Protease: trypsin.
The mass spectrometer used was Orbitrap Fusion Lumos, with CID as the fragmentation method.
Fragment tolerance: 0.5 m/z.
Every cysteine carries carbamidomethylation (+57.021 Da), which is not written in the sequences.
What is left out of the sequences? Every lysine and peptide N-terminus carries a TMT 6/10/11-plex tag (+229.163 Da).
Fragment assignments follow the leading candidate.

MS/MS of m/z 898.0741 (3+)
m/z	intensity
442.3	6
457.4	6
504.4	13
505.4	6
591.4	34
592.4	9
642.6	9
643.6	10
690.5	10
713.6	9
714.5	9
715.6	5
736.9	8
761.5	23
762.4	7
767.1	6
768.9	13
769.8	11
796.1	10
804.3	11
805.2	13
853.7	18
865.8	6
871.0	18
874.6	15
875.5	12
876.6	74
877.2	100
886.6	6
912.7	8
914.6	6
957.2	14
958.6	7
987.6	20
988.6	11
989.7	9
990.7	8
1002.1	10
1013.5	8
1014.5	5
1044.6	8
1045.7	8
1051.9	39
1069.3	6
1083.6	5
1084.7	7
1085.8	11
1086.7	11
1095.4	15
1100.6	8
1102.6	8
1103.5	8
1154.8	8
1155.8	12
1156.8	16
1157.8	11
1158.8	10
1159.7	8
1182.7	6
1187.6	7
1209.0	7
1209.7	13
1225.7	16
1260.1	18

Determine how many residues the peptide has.
Number of residues: 22.

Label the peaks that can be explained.
y4 504.4
y5 591.4
y5 isotope 592.4
y6 690.5
b5 761.5
b5 isotope 762.4
y14^2+ 796.1
y15^2+ or y7 853.7
b6 874.6
b7 987.6
b7 isotope 988.6
b16^2+ 1002.1
y8 1013.5
y8 isotope 1014.5
b17^2+ 1051.9
y9-17 1083.6
b8-18 1084.7
y9 1100.6
b8 1102.6
b9 1159.7
y10 1187.6
b20^2+ 1209.0

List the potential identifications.
DGEMVLLDGGCESSCYVSDITR
Certainty: 0.99

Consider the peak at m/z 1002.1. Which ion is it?
The ion b16^2+ gives the peak at m/z 1002.1; it corresponds to the first 16 residues (DGEMVLLDGGCESSCY), charge 2+.